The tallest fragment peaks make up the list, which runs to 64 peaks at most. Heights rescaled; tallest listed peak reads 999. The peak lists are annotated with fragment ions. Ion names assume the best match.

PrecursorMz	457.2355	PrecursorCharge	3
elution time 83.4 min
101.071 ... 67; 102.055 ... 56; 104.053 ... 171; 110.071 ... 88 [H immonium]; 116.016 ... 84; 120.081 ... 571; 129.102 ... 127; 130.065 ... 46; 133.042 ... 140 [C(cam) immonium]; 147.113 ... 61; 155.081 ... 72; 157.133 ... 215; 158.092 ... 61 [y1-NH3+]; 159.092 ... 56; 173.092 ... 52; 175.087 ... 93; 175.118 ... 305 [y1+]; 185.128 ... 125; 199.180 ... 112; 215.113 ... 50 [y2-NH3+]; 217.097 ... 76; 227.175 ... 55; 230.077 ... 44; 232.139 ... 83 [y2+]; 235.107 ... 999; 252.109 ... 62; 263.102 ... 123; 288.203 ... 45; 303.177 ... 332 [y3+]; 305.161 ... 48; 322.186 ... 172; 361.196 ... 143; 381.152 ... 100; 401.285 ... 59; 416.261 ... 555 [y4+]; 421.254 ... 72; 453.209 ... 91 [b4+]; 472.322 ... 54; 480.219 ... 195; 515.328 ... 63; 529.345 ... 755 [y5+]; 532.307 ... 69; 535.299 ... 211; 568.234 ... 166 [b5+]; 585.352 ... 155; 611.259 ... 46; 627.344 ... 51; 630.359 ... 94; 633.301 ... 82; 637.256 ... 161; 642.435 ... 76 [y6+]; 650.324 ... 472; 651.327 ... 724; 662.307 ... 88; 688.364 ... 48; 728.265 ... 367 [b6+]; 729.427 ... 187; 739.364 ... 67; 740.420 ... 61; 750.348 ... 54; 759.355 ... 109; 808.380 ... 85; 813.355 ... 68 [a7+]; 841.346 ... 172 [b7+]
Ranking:
1. HSDLDC[Carbamidomethyl]ILLAGR (prob. 99%)
Chemical formula: C57H96N18O19S | Share of listed intensity explained: 32% | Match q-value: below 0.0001 | Observed mass: 1368.685 Da | Order taken from the database: H1-L4

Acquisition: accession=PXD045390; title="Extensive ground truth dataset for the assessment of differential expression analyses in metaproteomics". The peptides come from proteins digested with trypsin. Acquired on Orbitrap Exploris 480 with HCD.